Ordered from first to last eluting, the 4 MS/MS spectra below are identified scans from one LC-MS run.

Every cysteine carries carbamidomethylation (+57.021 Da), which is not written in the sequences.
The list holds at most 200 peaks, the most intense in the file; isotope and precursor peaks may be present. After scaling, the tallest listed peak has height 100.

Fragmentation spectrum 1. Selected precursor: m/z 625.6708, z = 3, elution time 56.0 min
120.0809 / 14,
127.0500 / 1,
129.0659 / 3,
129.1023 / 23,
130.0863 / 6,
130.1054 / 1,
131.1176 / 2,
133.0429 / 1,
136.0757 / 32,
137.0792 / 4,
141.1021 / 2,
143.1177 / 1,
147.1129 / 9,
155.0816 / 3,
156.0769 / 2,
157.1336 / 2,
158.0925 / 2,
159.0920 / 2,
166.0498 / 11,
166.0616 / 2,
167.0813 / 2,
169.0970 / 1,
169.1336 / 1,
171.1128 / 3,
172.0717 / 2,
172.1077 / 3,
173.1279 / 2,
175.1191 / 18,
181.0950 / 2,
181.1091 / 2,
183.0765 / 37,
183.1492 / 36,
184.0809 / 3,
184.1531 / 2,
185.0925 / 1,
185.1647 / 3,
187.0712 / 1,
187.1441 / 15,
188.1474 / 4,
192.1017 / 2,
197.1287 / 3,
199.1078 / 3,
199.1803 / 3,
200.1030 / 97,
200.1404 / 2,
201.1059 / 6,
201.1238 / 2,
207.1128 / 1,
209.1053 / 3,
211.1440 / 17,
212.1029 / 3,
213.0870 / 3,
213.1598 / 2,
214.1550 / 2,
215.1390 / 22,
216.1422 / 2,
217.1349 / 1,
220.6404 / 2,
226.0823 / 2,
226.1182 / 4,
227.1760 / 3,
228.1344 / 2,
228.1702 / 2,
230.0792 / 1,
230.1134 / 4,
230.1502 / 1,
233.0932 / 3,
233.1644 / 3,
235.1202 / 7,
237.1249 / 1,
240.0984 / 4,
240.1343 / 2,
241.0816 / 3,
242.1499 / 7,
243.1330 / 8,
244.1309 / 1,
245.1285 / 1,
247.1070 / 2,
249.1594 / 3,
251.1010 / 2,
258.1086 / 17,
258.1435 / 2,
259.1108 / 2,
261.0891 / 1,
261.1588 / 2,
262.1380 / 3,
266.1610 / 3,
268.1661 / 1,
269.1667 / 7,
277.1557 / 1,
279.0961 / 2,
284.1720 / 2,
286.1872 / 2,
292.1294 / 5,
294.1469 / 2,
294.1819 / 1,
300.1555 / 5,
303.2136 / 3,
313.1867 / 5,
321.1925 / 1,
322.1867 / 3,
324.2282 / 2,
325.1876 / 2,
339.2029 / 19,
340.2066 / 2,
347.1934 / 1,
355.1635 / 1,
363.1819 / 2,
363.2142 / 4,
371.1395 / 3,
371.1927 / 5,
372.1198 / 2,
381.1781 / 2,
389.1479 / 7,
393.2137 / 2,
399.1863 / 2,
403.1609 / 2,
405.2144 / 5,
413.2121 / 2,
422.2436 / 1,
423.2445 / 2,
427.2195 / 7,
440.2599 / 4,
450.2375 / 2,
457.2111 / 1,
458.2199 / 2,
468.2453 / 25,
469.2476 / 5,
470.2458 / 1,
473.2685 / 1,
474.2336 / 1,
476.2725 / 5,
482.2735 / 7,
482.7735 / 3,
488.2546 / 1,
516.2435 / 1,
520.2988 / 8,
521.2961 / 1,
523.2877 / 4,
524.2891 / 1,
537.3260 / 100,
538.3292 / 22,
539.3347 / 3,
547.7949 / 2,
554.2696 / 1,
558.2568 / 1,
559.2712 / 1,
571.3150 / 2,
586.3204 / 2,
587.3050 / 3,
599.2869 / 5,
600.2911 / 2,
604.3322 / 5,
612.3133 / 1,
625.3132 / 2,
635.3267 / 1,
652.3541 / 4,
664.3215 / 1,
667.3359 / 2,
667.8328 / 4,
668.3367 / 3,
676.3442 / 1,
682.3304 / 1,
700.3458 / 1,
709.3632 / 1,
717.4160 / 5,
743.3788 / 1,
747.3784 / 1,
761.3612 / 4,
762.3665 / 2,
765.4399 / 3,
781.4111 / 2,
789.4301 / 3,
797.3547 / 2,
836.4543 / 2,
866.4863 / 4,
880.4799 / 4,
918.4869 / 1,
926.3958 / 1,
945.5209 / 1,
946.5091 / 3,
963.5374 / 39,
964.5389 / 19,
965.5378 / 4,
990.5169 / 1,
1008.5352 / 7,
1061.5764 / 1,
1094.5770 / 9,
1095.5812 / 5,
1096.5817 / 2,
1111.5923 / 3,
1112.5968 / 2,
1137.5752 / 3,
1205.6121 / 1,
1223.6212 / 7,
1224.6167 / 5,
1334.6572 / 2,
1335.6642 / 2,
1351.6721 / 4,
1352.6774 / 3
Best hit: AQIPIQEMPTLDPHKR selected as M+1
Reliability: high, 99%
Modifications: none
Explained intensity: 67%
From protein: Glutamate synthase (NADPH), homotetrameric (gltA, Q73QN6)
Fragment assignments:
* 175.1191 = y1
* 303.2136 = y2
* 220.6404 = y3^2
* 537.3260 = y4
* 269.1667 = y4^2
* 652.3541 = y5
* 765.4399 = y6
* 866.4863 = y7
* 963.5374 = y8
* 482.2735 = y8^2
* 1094.5770 = y9
* 547.7949 = y9^2
* 1223.6212 = y10
* 612.3133 = y10^2
* 1351.6721 = y11
* 676.3442 = y11^2
* 781.4111 = y13^2
* 200.1030 = b2
* 313.1867 = b3
* 158.0925 = y1-NH3
* 286.1872 = y2-NH3
* 423.2445 = y3-NH3
* 520.2988 = y4-NH3
* 635.3267 = y5-NH3
* 945.5209 = y8-H2O
* 946.5091 = y8-NH3
* 473.2685 = y8-H2O^2
* 1334.6572 = y11-NH3
* 667.3359 = y11-H2O^2
* 667.8328 = y11-NH3^2
* 183.0765 = b2-NH3
* 393.2137 = b4-NH3
* 990.5169 = b9-H2O
* 172.1077 = a2
* 171.1128 = PT-CO internal
* 183.1492 = IP-CO internal
* 185.0925 = DP-CO internal
* 187.1441 = TL-CO internal
* 197.1287 = TL-H2O internal
* 199.1078 = PT internal
* 211.1440 = IP internal
* 213.0870 = DP internal
* 214.1550 = QI-CO internal
* 215.1390 = TL internal
* 230.1134 = QE-CO internal
* 235.1202 = PH internal
* 240.0984 = QE-H2O internal
* 242.1499 = QI internal
* 258.1086 = QE internal
* 261.0891 = EM internal
* 266.1610 = HK internal
* 324.2282 = IPI internal
* 339.2029 = QIP internal
* 363.2142 = PHK internal
* 371.1395 = QEM-H2O internal
* 371.1927 = IQE internal
* 389.1479 = QEM internal
* 427.2195 = PTLD internal
* 468.2453 = PIQE internal
* 599.2869 = PIQEM internal
* 184.0809 = b2-NH3 M+1
* 184.1531 = IP-CO internal M+1
* 188.1474 = TL-CO internal M+1
* 201.1059 = b2 M+1
* 216.1422 = TL internal M+1
* 259.1108 = QE internal M+1
* 340.2066 = QIP internal M+1
* 469.2476 = PIQE internal M+1
* 482.7735 = y8^2 M+1
* 538.3292 = y4 M+1
* 539.3347 = y4 M+2
* 600.2911 = PIQEM internal M+1
* 668.3367 = y11-NH3^2 M+1
* 964.5389 = y8 M+1
* 965.5378 = y8 M+2
* 1095.5812 = y9 M+1
* 1096.5817 = y9 M+2
* 1224.6167 = y10 M+1
* 1335.6642 = y11-NH3 M+1
* 1352.6774 = y11 M+1

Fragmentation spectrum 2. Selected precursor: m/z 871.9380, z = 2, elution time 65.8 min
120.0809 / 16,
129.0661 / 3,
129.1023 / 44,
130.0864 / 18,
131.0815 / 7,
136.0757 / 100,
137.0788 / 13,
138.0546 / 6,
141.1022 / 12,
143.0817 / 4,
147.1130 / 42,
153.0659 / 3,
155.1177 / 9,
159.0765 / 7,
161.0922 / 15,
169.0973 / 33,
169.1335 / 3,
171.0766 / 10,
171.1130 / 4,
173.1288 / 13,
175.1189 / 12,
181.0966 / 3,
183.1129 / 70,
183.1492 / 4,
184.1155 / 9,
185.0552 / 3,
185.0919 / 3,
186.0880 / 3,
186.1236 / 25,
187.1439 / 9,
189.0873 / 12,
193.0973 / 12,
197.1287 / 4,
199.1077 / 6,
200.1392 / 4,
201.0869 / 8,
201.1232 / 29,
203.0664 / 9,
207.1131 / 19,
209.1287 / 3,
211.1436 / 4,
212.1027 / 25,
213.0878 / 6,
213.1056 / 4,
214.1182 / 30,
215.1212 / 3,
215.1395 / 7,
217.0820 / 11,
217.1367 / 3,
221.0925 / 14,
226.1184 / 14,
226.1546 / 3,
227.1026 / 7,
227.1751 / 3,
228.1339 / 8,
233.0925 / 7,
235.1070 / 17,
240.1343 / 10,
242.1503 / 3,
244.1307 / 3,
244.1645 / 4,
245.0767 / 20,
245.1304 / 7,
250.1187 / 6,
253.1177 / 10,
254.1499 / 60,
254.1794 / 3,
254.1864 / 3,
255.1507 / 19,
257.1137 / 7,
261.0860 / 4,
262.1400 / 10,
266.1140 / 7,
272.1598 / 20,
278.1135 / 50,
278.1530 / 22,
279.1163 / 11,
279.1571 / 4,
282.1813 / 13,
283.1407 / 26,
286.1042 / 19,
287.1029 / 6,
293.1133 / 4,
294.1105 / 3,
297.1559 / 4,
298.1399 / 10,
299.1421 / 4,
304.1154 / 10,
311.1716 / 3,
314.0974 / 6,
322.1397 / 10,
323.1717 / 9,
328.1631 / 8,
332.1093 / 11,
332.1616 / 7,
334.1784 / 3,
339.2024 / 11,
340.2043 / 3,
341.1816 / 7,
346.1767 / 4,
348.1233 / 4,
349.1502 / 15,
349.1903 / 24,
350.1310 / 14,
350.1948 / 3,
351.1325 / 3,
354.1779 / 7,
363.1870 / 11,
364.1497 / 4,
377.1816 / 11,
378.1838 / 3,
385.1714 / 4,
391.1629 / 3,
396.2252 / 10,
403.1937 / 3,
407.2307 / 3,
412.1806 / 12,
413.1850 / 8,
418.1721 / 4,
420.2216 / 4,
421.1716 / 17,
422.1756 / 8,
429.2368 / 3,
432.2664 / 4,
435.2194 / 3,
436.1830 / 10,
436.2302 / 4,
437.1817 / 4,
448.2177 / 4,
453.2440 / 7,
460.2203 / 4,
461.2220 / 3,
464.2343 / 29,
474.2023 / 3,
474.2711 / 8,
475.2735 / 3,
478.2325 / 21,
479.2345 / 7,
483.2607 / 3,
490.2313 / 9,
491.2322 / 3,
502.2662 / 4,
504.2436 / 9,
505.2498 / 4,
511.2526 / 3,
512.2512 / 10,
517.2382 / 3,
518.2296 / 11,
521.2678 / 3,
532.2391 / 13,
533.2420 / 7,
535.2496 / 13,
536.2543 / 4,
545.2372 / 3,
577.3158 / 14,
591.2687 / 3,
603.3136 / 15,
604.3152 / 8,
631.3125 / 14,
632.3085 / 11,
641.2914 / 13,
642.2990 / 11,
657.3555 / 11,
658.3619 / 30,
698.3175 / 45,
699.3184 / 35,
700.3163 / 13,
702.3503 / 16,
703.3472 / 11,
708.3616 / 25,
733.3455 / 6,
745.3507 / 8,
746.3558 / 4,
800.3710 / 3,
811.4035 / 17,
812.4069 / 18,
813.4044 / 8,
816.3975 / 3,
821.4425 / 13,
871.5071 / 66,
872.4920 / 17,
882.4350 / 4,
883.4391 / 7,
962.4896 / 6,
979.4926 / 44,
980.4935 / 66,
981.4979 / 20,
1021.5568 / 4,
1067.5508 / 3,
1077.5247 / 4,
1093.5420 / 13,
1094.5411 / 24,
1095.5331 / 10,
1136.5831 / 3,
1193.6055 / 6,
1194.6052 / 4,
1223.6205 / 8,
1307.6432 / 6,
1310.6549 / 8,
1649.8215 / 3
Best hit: ISAYNVNPAIGYEAMK selected as M+2
Reliability: high, 99%
Modifications: none
Explained intensity: 47%
From protein: Uncharacterized protein (TDE_0304, Q73QY9)
Fragment assignments:
* 147.1130 = y1
* 278.1530 = y2
* 349.1903 = y3
* 478.2325 = y4
* 641.2914 = y5
* 698.3175 = y6
* 811.4035 = y7
* 882.4350 = y8
* 979.4926 = y9
* 1093.5420 = y10
* 201.1232 = b2
* 272.1598 = b3
* 435.2194 = b4
* 129.1023 = y1-H2O
* 130.0864 = y1-NH3
* 332.1616 = y3-NH3
* 460.2203 = y4-H2O
* 183.1129 = b2-H2O
* 254.1499 = b3-H2O
* 532.2391 = b5-NH3
* 631.3125 = b6-NH3
* 745.3507 = b7-NH3
* 173.1288 = a2
* 244.1645 = a3
* 407.2307 = a4
* 242.1503 = AIG internal
* 282.1813 = PAI internal
* 283.1407 = NPA internal
* 311.1716 = VNP internal
* 322.1397 = SAY internal
* 328.1631 = NVN internal
* 334.1784 = IGY internal
* 339.2024 = PAIG internal
* 349.1502 = AYN internal
* 364.1497 = YEA internal
* 377.1816 = YNV internal
* 396.2252 = NPAI internal
* 421.1716 = GYEA internal
* 436.1830 = SAYN internal
* 448.2177 = AYNV internal
* 502.2662 = PAIGY internal
* 136.0757 = Imm-Y
* 137.0788 = Imm-Y M+1
* 184.1155 = b2-H2O M+1
* 255.1507 = b3-H2O M+1
* 279.1571 = y2 M+1
* 340.2043 = PAIG internal M+1
* 350.1948 = y3 M+1
* 378.1838 = YNV internal M+1
* 422.1756 = GYEA internal M+1
* 479.2345 = y4 M+1
* 533.2420 = b5-NH3 M+1
* 642.2990 = y5 M+1
* 699.3184 = y6 M+1
* 700.3163 = y6 M+2
* 746.3558 = b7-NH3 M+1
* 812.4069 = y7 M+1
* 813.4044 = y7 M+2
* 883.4391 = y8 M+1
* 980.4935 = y9 M+1
* 981.4979 = y9 M+2
* 1094.5411 = y10 M+1

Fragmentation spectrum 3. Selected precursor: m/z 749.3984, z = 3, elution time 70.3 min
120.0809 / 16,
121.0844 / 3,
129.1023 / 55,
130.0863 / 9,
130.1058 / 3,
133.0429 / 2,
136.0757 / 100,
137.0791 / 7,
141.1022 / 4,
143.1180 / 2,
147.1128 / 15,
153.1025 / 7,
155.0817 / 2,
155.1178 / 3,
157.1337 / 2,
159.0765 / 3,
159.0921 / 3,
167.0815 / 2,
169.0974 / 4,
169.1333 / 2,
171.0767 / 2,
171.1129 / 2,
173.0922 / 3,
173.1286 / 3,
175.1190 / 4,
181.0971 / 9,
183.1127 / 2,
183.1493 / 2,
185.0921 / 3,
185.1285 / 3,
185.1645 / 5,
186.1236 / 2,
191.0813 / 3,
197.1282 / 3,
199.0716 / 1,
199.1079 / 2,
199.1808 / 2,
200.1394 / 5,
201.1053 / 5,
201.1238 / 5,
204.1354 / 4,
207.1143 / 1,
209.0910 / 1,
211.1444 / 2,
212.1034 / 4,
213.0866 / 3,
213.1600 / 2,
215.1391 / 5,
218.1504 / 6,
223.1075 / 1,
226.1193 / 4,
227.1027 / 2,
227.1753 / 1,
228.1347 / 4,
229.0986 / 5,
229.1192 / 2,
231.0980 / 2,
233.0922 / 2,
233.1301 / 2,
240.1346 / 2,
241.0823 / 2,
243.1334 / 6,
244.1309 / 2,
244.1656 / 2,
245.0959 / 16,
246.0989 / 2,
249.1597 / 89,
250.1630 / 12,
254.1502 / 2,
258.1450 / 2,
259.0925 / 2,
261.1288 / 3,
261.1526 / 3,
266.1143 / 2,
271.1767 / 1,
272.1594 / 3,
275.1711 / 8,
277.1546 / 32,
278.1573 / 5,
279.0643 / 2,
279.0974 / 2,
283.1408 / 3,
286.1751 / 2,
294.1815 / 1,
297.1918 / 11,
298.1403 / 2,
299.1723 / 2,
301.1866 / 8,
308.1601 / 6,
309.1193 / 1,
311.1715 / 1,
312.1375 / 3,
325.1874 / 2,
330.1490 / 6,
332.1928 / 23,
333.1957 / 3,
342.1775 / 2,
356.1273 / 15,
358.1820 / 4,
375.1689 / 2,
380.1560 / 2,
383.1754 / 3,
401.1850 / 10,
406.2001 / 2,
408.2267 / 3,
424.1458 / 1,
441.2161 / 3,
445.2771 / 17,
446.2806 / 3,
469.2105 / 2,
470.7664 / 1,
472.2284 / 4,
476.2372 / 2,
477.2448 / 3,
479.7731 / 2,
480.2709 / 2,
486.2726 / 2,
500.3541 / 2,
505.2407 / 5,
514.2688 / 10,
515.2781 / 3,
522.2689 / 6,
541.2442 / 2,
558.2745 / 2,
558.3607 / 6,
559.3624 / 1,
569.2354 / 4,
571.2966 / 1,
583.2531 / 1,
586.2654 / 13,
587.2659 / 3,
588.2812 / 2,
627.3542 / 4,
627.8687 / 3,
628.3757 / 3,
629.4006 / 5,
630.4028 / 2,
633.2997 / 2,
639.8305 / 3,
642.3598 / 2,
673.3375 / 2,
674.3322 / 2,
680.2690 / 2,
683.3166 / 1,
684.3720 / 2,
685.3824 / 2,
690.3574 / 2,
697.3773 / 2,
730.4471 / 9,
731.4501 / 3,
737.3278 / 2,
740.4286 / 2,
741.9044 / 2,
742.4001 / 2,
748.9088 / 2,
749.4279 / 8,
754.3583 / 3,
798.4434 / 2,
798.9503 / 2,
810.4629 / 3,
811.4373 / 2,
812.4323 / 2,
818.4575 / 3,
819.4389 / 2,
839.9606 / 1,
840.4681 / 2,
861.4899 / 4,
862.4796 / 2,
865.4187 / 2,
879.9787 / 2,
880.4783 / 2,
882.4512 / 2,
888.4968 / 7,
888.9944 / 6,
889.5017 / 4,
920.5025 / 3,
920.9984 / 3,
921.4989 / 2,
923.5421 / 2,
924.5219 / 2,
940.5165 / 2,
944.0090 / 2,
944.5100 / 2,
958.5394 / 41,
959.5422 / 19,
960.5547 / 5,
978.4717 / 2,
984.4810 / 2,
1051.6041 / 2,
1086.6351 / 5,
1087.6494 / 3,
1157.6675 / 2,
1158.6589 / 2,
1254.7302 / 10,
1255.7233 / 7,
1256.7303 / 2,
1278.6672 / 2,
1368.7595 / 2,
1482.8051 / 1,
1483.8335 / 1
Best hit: YLEPM[Oxidation]LNNPAKPMTAIIGGAK selected as M+1
Reliability: high, 98%
Modifications: oxidation on M5
Explained intensity: 70%
From protein: Phosphoglycerate kinase (pgk, P62421)
Fragment assignments:
* 147.1128 = y1
* 218.1504 = y2
* 275.1711 = y3
* 332.1928 = y4
* 445.2771 = y5
* 558.3607 = y6
* 629.4006 = y7
* 730.4471 = y8
* 861.4899 = y9
* 958.5394 = y10
* 479.7731 = y10^2
* 1086.6351 = y11
* 1157.6675 = y12
* 1254.7302 = y13
* 627.8687 = y13^2
* 1368.7595 = y14
* 1482.8051 = y15
* 741.9044 = y15^2
* 798.4434 = y16^2
* 920.5025 = y18^2
* 277.1546 = b2
* 406.2001 = b3
* 129.1023 = y1-H2O
* 130.0863 = y1-NH3
* 200.1394 = y2-H2O
* 201.1238 = y2-NH3
* 258.1450 = y3-NH3
* 470.7664 = y10-H2O^2
* 888.4968 = y18-CH4SO^2
* 249.1597 = a2
* 141.1022 = PA-CO internal
* 143.1180 = IG-CO internal
* 155.0817 = TA-H2O internal
* 157.1337 = AI-CO internal
* 169.0974 = PA internal
* 171.1129 = IG internal
* 173.0922 = TA internal
* 185.1285 = AI internal
* 199.1079 = EP-CO internal
* 199.1808 = II-CO internal
* 201.1053 = PM-CO internal
* 209.0910 = EP-H2O internal
* 212.1034 = NP internal
* 215.1391 = LE-CO internal
* 227.1027 = EP internal
* 227.1753 = II internal
* 228.1347 = LN internal
* 229.0986 = PM internal
* 233.1301 = M[Oxidation]L-CO internal
* 243.1334 = LE internal
* 245.0959 = PM[Oxidation] internal
* 261.1288 = M[Oxidation]L internal
* 283.1408 = NPA internal
* 286.1751 = TAI internal
* 297.1918 = PAK internal
* 299.1723 = IGGA internal
* 312.1375 = PMT-H2O internal
* 330.1490 = PMT internal
* 342.1775 = LNN internal
* 358.1820 = PM[Oxidation]L internal
* 375.1689 = M[Oxidation]LN internal
* 401.1850 = PMTA internal
* 514.2688 = PMTAI internal
* 586.2654 = PM[Oxidation]LNN internal
* 627.3542 = PMTAII internal
* 683.3166 = PM[Oxidation]LNNP internal
* 136.0757 = Imm-Y
* 130.1058 = y1-H2O M+1
* 137.0791 = Imm-Y M+1
* 246.0989 = PM[Oxidation] internal M+1
* 250.1630 = a2 M+1
* 278.1573 = b2 M+1
* 333.1957 = y4 M+1
* 446.2806 = y5 M+1
* 480.2709 = y10^2 M+1
* 559.3624 = y6 M+1
* 587.2659 = PM[Oxidation]LNN internal M+1
* 628.3757 = y13^2 M+1
* 630.4028 = y7 M+1
* 731.4501 = y8 M+1
* 742.4001 = y15^2 M+1
* 798.9503 = y16^2 M+1
* 888.9944 = y18-CH4SO^2 M+1
* 889.5017 = y18-CH4SO^2 M+2
* 920.9984 = y18^2 M+1
* 921.4989 = y18^2 M+2
* 959.5422 = y10 M+1
* 1255.7233 = y13 M+1
* 1256.7303 = y13 M+2

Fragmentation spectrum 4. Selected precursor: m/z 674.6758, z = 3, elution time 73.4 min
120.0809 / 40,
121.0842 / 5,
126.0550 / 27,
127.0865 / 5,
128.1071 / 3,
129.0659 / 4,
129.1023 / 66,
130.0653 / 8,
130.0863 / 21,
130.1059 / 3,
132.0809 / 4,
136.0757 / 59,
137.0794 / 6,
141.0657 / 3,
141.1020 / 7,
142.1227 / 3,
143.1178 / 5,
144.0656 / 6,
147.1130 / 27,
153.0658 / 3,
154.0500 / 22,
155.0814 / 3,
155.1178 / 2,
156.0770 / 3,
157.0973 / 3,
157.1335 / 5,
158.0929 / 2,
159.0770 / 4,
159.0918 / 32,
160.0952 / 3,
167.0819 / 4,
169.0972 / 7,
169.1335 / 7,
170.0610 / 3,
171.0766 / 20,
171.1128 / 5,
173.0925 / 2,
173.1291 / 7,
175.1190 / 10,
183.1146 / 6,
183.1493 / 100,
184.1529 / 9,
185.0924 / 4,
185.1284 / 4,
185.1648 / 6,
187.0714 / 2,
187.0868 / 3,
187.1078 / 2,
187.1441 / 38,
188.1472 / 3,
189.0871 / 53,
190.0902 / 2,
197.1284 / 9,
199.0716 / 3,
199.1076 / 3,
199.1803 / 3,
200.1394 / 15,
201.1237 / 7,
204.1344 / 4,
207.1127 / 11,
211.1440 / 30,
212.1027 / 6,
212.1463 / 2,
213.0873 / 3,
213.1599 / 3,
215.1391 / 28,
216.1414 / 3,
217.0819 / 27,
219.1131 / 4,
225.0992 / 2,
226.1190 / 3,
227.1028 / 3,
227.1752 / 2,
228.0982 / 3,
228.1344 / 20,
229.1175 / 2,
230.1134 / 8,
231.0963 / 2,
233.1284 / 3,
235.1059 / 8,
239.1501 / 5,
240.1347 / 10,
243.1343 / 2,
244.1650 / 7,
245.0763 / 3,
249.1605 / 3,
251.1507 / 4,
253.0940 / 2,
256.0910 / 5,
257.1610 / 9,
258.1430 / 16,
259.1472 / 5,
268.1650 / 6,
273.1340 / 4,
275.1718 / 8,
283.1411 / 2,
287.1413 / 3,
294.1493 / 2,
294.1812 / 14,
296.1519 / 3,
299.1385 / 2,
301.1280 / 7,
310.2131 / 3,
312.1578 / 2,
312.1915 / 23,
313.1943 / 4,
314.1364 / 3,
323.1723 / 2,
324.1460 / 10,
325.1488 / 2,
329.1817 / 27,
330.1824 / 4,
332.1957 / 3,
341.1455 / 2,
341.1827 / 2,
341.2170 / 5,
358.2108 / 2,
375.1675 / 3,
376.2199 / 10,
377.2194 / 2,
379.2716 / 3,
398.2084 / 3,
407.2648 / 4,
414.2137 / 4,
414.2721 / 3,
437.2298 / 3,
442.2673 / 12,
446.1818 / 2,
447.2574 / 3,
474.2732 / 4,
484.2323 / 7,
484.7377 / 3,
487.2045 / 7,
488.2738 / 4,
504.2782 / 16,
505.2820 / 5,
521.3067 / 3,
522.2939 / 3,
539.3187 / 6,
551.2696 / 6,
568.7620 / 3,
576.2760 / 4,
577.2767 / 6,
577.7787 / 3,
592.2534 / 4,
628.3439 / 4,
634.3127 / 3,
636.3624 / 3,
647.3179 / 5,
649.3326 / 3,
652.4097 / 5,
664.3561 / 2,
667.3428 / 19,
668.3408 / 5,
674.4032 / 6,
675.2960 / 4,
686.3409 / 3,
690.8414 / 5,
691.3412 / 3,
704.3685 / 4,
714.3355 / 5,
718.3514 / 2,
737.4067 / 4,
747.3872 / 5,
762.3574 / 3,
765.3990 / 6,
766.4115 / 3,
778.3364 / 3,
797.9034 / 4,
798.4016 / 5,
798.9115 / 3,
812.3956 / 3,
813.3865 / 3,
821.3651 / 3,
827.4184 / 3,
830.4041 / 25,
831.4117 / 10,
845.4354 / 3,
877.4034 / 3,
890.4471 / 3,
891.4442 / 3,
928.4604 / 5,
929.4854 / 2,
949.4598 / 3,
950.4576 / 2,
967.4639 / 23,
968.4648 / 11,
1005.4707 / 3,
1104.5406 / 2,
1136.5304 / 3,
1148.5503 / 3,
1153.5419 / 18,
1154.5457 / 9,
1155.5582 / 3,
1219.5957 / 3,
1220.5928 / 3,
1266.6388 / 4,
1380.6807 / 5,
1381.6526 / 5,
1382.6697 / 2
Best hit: SEPITINIWHYYGATQK selected as M+1
Reliability: high, 99%
Modifications: none
Explained intensity: 46%
From protein: Lipoprotein (TDE_2076, Q73KZ1)
Fragment assignments:
* 147.1130 = y1
* 275.1718 = y2
* 376.2199 = y3
* 447.2574 = y4
* 504.2782 = y5
* 667.3428 = y6
* 830.4041 = y7
* 967.4639 = y8
* 484.2323 = y8^2
* 1153.5419 = y9
* 577.2767 = y9^2
* 1266.6388 = y10
* 1380.6807 = y11
* 690.8414 = y11^2
* 747.3872 = y12^2
* 797.9034 = y13^2
* 217.0819 = b2
* 314.1364 = b3
* 129.1023 = y1-H2O
* 130.0863 = y1-NH3
* 257.1610 = y2-H2O
* 258.1430 = y2-NH3
* 358.2108 = y3-H2O
* 649.3326 = y6-H2O
* 812.3956 = y7-H2O
* 813.3865 = y7-NH3
* 949.4598 = y8-H2O
* 1136.5304 = y9-NH3
* 568.7620 = y9-NH3^2
* 845.4354 = y14-H2O^2
* 199.0716 = b2-H2O
* 189.0871 = a2
* 212.1027 = GAT-H2O internal
* 230.1134 = GAT internal
* 294.1812 = PIT-H2O internal
* 312.1915 = PIT internal
* 329.1817 = TIN internal
* 341.2170 = INI internal
* 414.2137 = NIW internal
* 437.2298 = IWH internal
* 442.2673 = ITIN internal
* 539.3187 = PITIN internal
* 551.2696 = NIWH internal
* 136.0757 = Imm-Y
* 159.0918 = Imm-W
* 130.1059 = y1-H2O M+1
* 137.0794 = Imm-Y M+1
* 160.0952 = Imm-W M+1
* 190.0902 = a2 M+1
* 259.1472 = y2-NH3 M+1
* 313.1943 = PIT internal M+1
* 330.1824 = TIN internal M+1
* 377.2194 = y3 M+1
* 484.7377 = y8^2 M+1
* 505.2820 = y5 M+1
* 577.7787 = y9^2 M+1
* 668.3408 = y6 M+1
* 691.3412 = y11^2 M+1
* 798.4016 = y13^2 M+1
* 831.4117 = y7 M+1
* 950.4576 = y8-H2O M+1
* 968.4648 = y8 M+1
* 1154.5457 = y9 M+1
* 1155.5582 = y9 M+2

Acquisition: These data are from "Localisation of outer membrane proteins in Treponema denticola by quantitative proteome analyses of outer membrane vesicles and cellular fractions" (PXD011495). Sample source (organism): Treponema denticola ATCC 35405. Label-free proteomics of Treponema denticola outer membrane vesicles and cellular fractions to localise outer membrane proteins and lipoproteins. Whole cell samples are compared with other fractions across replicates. Protease for the digest: trypsin. Tandem mass spectra were obtained on Q Exactive.